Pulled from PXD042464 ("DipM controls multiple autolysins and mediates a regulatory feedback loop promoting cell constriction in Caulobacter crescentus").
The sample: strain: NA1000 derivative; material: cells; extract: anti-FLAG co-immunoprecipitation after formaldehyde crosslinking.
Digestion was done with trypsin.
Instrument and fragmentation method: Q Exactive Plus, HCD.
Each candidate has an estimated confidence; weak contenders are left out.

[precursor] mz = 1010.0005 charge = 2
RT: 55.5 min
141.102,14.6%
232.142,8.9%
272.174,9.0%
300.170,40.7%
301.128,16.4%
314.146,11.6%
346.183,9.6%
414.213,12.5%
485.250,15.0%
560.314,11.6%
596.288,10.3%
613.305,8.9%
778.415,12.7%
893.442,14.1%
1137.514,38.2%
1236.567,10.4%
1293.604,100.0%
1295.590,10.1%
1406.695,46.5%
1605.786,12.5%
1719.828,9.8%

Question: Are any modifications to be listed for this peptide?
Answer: No, none to report.

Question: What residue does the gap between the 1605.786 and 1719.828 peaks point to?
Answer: Taking the difference yields 114.042, in agreement with asparagine (N), residue mass 114.043.

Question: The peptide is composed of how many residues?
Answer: Peptide length = 18 residues.

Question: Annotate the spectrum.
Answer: {"232.142": "y2", "272.174": "a2", "300.170": "b2", "301.128": "internal WN", "314.146": "internal NAQ", "346.183": "y3", "414.213": "b3", "485.250": "b4", "560.314": "y5", "596.288": "b5-NH3", "613.305": "b5", "778.415": "y7", "893.442": "y8", "1137.514": "y10", "1293.604": "y12", "1295.590": "b12-NH3", "1406.695": "y13", "1605.786": "y15", "1719.828": "y16"}

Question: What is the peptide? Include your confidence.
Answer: IWNAQLGVEDDAFTLNGR (confident)

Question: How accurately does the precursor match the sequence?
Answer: Calculated m/z: 1010.0002; error: +0.3 ppm.